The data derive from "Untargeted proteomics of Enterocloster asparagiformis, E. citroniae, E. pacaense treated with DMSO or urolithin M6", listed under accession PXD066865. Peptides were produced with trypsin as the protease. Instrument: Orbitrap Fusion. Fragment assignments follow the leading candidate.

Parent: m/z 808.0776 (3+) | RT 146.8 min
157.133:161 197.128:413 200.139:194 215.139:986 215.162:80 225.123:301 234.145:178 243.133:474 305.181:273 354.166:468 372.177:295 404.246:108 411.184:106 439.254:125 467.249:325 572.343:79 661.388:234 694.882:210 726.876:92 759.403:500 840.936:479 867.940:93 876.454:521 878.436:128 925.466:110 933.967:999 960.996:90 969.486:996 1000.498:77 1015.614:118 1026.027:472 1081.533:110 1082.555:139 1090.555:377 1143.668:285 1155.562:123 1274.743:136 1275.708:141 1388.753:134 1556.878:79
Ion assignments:
ion	m/z
a2	215.139
b2-H2O	225.123
y2	234.145
b2	243.133
y3	305.181
b3-H2O	354.166
b3	372.177
y4	404.246
b4-H2O	467.249
y11(2+)	572.343
y6	661.388
y13(2+)	694.882
y14(2+)	759.403
y15(2+)	840.936
y16-NH3(2+)	867.940
y16(2+)	876.454
y17(2+)	933.967
y18(2+)	969.486
y9	1015.614
y19(2+)	1026.027
y20(2+)	1090.555
y11	1143.668
y13	1388.753
Ranking:
#1 EIELADAYENMGAQLIKEVASK (confidence 99%)
Mods: none
Elemental formula: C105H172N26O37S
Precursor error: +0.5 ppm
Share of listed intensity explained: 79%
Order not fixed by the main ion series: E1-I2, N10-M11, G12-A13, Q14-I16, K17-E18, S21-K22